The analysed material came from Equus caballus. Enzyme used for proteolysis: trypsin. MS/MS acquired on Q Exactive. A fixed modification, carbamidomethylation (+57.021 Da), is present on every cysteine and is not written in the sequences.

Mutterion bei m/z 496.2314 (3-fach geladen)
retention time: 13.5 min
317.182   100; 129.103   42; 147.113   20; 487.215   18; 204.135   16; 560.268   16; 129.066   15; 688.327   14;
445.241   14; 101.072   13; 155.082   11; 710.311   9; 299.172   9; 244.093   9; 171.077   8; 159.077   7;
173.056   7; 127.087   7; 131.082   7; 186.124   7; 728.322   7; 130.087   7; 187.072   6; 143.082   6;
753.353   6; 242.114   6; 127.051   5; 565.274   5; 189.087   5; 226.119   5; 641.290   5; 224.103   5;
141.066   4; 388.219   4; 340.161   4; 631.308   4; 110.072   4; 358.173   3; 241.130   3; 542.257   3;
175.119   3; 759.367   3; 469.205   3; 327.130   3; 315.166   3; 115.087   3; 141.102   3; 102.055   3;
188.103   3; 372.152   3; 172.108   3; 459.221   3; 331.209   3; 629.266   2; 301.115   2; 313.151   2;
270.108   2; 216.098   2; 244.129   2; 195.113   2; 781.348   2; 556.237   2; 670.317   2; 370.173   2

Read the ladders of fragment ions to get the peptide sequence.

Neutral precursor mass: 1485.672 Da, from m/z 496.2314 at charge 3+.

Start at 19.018 (water plus a proton) and follow the y series from the C-terminus:
y1 147.113: +128.095 = K
y2 204.135: +57.022 = G
y3 317.182: +113.047 = P(+15.99)
y4 388.219: +71.037 = A
y5 445.241: +57.022 = G
y6 560.268: +115.027 = D
y7 631.308: +71.040 = A
y8 688.327: +57.019 = G
y9 759.367: +71.040 = A
The last y ion falls 727.31 short of MH+, which corresponds to a gap, left open

Here is the b series, read from the N-terminus and starting from a proton (1.007):
b2 173.056: +172.049 = a gap consistent with D + G
b4 358.173: +185.117 = a gap consistent with G + K
b5 487.215: +129.042 = E
b7 641.290: +154.075 = a gap consistent with G + P
b8 728.322: +87.032 = S

Result: <172.049><185.117>E<154.075>SAGADGAP[+15.9949]GK, incomplete where a mass is shown.

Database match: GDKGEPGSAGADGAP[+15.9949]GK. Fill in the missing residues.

172.049 Da is GD, whose residues add up to 172.048.
185.117 Da is KG, whose residues add up to 185.116.
154.075 Da is PG, whose residues add up to 154.074.
The peptide's calculated mass is 1485.670 Da.

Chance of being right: 90%
Peak labels:
* 147.113 = y1
* 204.135 = y2
* 317.182 = y3
* 388.219 = y4
* 445.241 = y5
* 560.268 = y6
* 631.308 = y7
* 688.327 = y8
* 759.367 = y9
* 173.056 = b2
* 358.173 = b4
* 487.215 = b5
* 641.290 = b7
* 728.322 = b8
* 129.103 = y1-H2O
* 130.087 = y1-NH3
* 186.124 = y2-H2O
* 299.172 = y3-H2O
* 542.257 = y6-H2O
* 670.317 = y8-H2O
* 340.161 = b4-H2O
* 171.077 = b4-NH3++
* 469.205 = b5-H2O
* 710.311 = b8-H2O
* 781.348 = b9-H2O
* 459.221 = a5
* 101.072 = internal AG-CO
* 127.087 = internal PG-CO
* 129.066 = internal AG
* 131.082 = internal SA-CO
* 141.066 = internal SA-H2O
* 155.082 = internal PG
* 159.077 = internal SA
* 187.072 = internal GE
* 216.098 = internal GSA
* 224.103 = internal PGS-H2O
* 242.114 = internal PGS
* 244.093 = internal GAD
* 244.129 = internal DK
* 301.115 = internal GADG
* 313.151 = internal PGSA
* 315.166 = internal KGE
* 370.173 = internal PGSAG
* 102.055 = E immonium